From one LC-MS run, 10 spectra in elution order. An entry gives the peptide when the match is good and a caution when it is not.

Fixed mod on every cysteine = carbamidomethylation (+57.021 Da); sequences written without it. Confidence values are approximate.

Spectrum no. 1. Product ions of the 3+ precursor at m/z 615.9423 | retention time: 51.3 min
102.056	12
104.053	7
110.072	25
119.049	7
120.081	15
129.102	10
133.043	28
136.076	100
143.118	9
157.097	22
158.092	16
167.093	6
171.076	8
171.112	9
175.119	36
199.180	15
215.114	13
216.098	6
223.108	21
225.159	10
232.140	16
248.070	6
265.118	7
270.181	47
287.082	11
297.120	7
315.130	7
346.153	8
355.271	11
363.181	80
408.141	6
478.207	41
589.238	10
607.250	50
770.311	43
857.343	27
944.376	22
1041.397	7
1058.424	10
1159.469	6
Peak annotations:
- y1 +R, 175.119
- y2 +G, 232.140
- y3 +M, 363.181
- y4 +D, 478.207
- y5 +E, 607.250
- y6 +Y, 770.311
- y7 +S, 857.343
- y8 +S, 944.376
- y9 +N, 1058.424
- y10 +T, 1159.469
- b2 +VG, 157.097
- b3 +L, 270.181
- y1-17, 158.092
- y2-17, 215.114
- y3-17, 346.153
- y5-18, 589.238
- y9-17, 1041.397
- a2, 129.102
- internal-GL-28, 143.118
- internal-GL, 171.112
- internal-TN, 216.098
- internal-SC, 248.070
- internal-YED, 408.141
- immonium E, 102.056
- immonium M, 104.053
- immonium C(cam), 133.043
- immonium Y, 136.076
ID: VGLIGSCTNSSYEDMGR
Confidence in the match: 0.99
Also possible: none in contention
Precursor mass error: +1.0 ppm; Share of listed intensity explained: 81%; Protein's organism: Mus musculus

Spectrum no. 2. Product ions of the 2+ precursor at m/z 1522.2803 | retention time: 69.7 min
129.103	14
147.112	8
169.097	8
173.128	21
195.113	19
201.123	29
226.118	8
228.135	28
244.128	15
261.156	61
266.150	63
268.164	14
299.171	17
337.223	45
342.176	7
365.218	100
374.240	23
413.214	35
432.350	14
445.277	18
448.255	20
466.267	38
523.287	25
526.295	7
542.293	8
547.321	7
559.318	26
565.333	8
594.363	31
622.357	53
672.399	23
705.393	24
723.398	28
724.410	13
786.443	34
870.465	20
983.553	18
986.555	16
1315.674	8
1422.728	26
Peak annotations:
- y1 +K, 147.112
- y2 +N, 261.156
- y3 +I, 374.240
- y4 +A, 445.277
- y5 +N, 559.318
- y6 +L, 672.399
- y7 +N, 786.443
- y9 +SI, 986.555
- y12 +EEA, 1315.674
- b2 +TV, 201.123
- b5 +PPA, 466.267
- b6 +V, 565.333
- b8 +TG, 723.398
- y1-18, 129.103
- y2-17, 244.128
- y5-17, 542.293
- b5-18, 448.255
- b6-18, 547.321
- b8-18, 705.393
- a2, 173.128
- internal-PA, 169.097
- internal-PP, 195.113
- internal-IN, 228.135
- internal-PPA, 266.150
- internal-PAV, 268.164
- internal-LNA, 299.171
- internal-NLN, 342.176
- internal-VPPA, 365.218
- internal-NLNA, 413.214
- internal-PPAVTG, 523.287
ID: TVPPAVTGVTFLSGGQSEEEASINLNAINK
Confidence in the match: 0.90
Also possible: none in contention
Precursor mass error: -1.6 ppm; Share of listed intensity explained: 76%; Protein's organism: Mus musculus

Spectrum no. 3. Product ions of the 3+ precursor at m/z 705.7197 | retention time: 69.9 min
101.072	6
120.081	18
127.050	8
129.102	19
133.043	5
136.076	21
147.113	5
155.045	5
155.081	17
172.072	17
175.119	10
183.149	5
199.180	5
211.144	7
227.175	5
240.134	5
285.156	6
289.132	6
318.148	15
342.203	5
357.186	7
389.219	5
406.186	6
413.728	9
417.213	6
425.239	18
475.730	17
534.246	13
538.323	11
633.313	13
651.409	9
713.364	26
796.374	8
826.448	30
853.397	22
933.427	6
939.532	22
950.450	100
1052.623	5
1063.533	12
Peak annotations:
- y1 +R, 175.119
- y7, 826.448
- y7^2, 413.728
- y8 +L, 939.532
- b2-18, 240.134
- immonium Q, 101.072
- immonium Y, 136.076
ID: KEKSKPSYEVLTVQEPPR
Confidence in the match: 0.60
Also possible: none in contention

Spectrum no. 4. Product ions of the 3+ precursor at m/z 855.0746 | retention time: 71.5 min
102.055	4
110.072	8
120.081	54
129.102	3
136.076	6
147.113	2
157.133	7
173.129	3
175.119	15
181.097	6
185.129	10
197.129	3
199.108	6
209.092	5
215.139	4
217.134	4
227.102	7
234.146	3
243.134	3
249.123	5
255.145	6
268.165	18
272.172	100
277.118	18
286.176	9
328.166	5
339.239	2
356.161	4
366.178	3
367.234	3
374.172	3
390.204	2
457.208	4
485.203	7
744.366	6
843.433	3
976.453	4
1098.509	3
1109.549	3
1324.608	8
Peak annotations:
- y1 +R, 175.119
- y2 +P, 272.172
- y6, 744.366
- y7 +V, 843.433
- b2 +EP, 227.102
- b3 +F, 374.172
- y2-17, 255.145
- b2-18, 209.092
- b3-18, 356.161
- b4-18, 485.203
- a1, 102.055
- a2, 199.108
- internal-VP, 197.129
- internal-EL-28, 215.139
- internal-EL, 243.134
- internal-FE-28, 249.123
- internal-FE, 277.118
- internal-HEV, 366.178
- internal-FEL, 390.204
- immonium H, 110.072
- immonium F, 120.081
- immonium Y, 136.076
ID: EPFELEAFYTNLHEVPYPDPR
Confidence in the match: 0.90
Also possible: none in contention
Precursor mass error: -1.8 ppm; Share of listed intensity explained: 74%; Protein's organism: Mus musculus

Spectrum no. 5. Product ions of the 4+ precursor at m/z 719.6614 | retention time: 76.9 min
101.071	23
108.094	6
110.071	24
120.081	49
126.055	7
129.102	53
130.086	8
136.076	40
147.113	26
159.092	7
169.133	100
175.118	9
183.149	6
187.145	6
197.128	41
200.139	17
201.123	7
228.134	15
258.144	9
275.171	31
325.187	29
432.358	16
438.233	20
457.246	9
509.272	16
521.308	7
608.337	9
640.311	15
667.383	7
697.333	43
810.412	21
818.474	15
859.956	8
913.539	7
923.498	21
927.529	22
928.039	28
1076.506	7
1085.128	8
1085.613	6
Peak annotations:
- y1 +K, 147.113
- y3 +GA, 275.171
- y4 +Y, 438.233
- y5 +A, 509.272
- y6 +M, 640.311
- y7 +G, 697.333
- y8 +I, 810.412
- y9 +I, 923.498
- b2 +VP, 197.128
- b5 +PVQ, 521.308
- y1-18, 129.102
- y1-17, 130.086
- y2-18, 200.139
- y2-17, 201.123
- y3-17, 258.144
- a2, 169.133
- internal-VQ, 228.134
- internal-PVQ, 325.187
- internal-PPVQVS, 608.337
- immonium Q, 101.071
- immonium F, 120.081
- immonium Y, 136.076
ID: VPPVQVSPLIKFGRYSALIIGMAYGAK
Confidence in the match: 0.90
Also possible: none in contention
Precursor mass error: -1.0 ppm; Share of listed intensity explained: 75%; Protein's organism: Mus musculus

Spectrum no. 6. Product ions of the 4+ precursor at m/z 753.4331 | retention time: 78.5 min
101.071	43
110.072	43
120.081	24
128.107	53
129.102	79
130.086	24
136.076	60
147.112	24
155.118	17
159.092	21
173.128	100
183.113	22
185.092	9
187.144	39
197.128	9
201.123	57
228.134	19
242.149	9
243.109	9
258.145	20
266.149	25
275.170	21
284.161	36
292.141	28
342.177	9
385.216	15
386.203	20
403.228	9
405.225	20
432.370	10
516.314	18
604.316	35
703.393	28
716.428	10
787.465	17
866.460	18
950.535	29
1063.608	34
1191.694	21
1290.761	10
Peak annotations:
- y1 +K, 147.112
- y2 +Q, 275.170
- y3 +Q, 403.228
- y4 +L, 516.314
- y6 +SI, 716.428
- y7 +A, 787.465
- y8 +Y, 950.535
- y9 +L, 1063.608
- y10 +K, 1191.694
- y11 +V, 1290.761
- b2 +VT, 201.123
- y1-18, 129.102
- y1-17, 130.086
- y2-17, 258.145
- y3-18, 385.216
- y3-17, 386.203
- b2-18, 183.113
- b3-18, 284.161
- a2, 173.128
- internal-VQ, 228.134
- internal-IQ, 242.149
- internal-QN, 243.109
- internal-PGH, 292.141
- internal-VQN, 342.177
- internal-LPGH, 405.225
- internal-PGHIQA, 604.316
- immonium Q, 101.071
- immonium H, 110.072
- immonium Y, 136.076
ID: VTTLPGHIQAVYVQNVVKLYASILQQK
Confidence in the match: 0.90
Also possible: none in contention
Precursor mass error: +0.6 ppm; Share of listed intensity explained: 77%; Protein's organism: Mus musculus

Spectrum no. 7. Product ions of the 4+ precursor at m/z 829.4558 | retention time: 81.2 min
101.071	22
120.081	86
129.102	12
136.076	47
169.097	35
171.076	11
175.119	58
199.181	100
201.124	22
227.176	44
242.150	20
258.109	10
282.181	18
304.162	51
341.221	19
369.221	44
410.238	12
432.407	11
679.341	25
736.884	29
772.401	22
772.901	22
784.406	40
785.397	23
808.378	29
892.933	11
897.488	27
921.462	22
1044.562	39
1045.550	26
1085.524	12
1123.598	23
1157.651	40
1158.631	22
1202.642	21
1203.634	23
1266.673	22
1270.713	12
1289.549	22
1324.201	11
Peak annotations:
- y1 +R, 175.119
- y7, 784.406
- y8 +L, 897.488
- y9 +F, 1044.562
- y10 +L, 1157.651
- y11 +I, 1270.713
- y21^2, 1123.598
- y23^2 +GT, 1202.642
- y24^2 +Q, 1266.673
- b2 +LL, 227.176
- a2, 199.181
- internal-PA, 169.097
- internal-LS, 201.124
- internal-LQ, 242.150
- internal-PAL, 282.181
- internal-PALQ, 410.238
- immonium Q, 101.071
- immonium F, 120.081
ID: LLSTSPALQGTPASRGFFAAAILFLSQSHVAR
Confidence in the match: 0.90
Also possible: none in contention
Precursor mass error: +0.2 ppm; Share of listed intensity explained: 56%; Protein's organism: Mus musculus

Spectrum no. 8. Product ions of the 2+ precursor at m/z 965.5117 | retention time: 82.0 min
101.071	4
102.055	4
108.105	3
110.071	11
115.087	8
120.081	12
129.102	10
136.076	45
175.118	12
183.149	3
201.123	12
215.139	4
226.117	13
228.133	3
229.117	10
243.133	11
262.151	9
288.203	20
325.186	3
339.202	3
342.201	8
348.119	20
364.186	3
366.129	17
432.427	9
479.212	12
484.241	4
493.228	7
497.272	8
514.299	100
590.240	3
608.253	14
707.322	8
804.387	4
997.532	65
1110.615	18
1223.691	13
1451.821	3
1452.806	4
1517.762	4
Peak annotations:
- y1 +R, 175.118
- y2 +L, 288.203
- y4 +PE, 514.299
- y9, 997.532
- y10 +L, 1110.615
- y11 +L, 1223.691
- y13 +EV, 1451.821
- b3 +DSY, 366.129
- b4 +I, 479.212
- b5 +E, 608.253
- b6 +V, 707.322
- y4-17, 497.272
- b3-18, 348.119
- b5-18, 590.240
- internal-EV-28, 201.123
- internal-IE-28, 215.139
- internal-EV, 229.117
- internal-IE, 243.133
- internal-IEV, 342.201
- internal-SYI, 364.186
- internal-PLGTD, 484.241
- internal-SYIE, 493.228
- immonium E, 102.055
- immonium Y, 136.076
ID: DSYIEVLLPLGTDPELR
Confidence in the match: 0.99
Also possible: none in contention
Precursor mass error: -0.3 ppm; Share of listed intensity explained: 80%

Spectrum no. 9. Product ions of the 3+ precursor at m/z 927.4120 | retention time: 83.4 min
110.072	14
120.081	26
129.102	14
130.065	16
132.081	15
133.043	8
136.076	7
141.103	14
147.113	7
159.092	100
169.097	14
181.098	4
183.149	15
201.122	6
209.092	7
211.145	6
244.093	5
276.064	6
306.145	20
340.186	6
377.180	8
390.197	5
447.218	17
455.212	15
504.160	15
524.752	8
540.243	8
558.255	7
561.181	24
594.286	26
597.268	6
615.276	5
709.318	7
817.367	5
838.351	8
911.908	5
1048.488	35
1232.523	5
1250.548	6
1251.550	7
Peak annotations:
- y1 +K, 147.113
- y3 +NE, 390.197
- y4 +G, 447.218
- y5 +F, 594.286
- y6 +D, 709.318
- y7 +E, 838.351
- y9 +PL, 1048.488
- y9^2, 524.752
- y11 +SD, 1250.548
- b5, 558.255
- b6 +G, 615.276
- y1-18, 129.102
- y11-18, 1232.523
- b2-18, 209.092
- b3-18, 306.145
- b4-18, 377.180
- b5-18, 540.243
- b6-18, 597.268
- internal-PA-28, 141.103
- internal-PA, 169.097
- internal-PL-28, 183.149
- internal-PL, 211.145
- internal-NE, 244.093
- internal-CD, 276.064
- internal-PLE, 340.186
- internal-DPLE, 455.212
- internal-PMCD, 504.160
- immonium F, 120.081
- immonium C(cam), 133.043
- immonium Y, 136.076
- immonium W, 159.092
- y11 M+1, 1251.550
ID: EPPAYGPMCDILWSDPLEDFGNEK
Confidence in the match: 0.90
Also possible: none in contention
Precursor mass error: -0.1 ppm; Share of listed intensity explained: 83%; Protein's organism: Mus musculus

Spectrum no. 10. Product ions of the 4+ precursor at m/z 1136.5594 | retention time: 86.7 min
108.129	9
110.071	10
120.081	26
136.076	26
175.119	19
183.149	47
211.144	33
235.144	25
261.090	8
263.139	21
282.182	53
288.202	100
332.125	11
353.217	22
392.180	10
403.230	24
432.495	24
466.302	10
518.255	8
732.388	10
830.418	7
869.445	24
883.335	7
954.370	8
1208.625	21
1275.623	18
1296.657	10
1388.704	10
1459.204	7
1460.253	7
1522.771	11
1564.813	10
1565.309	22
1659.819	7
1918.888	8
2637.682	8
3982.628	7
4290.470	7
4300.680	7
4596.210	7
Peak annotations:
- y1 +R, 175.119
- y2 +I, 288.202
- y3 +D, 403.230
- y4 +D, 518.255
- y6 +TL, 732.388
- y7 +H, 869.445
- y10 +PEI, 1208.625
- y14, 1522.771
- y15^2 +H, 830.418
- b2 +VY, 263.139
- b3 +E, 392.180
- b7, 883.335
- b8 +A, 954.370
- a2, 235.144
- internal-LP-28, 183.149
- internal-LP, 211.144
- internal-ME, 261.090
- internal-PLA, 282.182
- internal-MEA, 332.125
- internal-PLAA, 353.217
- internal-PLAAL, 466.302
- immonium H, 110.071
- immonium F, 120.081
- immonium Y, 136.076
ID: VYEACMEAFDSLPLAALLNQQFLCVHGGLSPEIHTLDDIR
Confidence in the match: 0.90
Also possible: none in contention
Precursor mass error: +1.4 ppm; Share of listed intensity explained: 76%; Protein's organism: Mus musculus

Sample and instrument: The sample was taken from Mus musculus. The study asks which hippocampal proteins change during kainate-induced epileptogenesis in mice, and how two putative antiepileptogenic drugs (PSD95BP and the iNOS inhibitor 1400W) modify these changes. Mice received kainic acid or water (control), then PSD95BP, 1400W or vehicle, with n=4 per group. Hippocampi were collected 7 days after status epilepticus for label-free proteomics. Sample conditions: strain: C57BL/6J; material: hippocampus; time: 7 days after status epilepticus induction. Proteins were proteolysed with trypsin. Acquired on Q Exactive.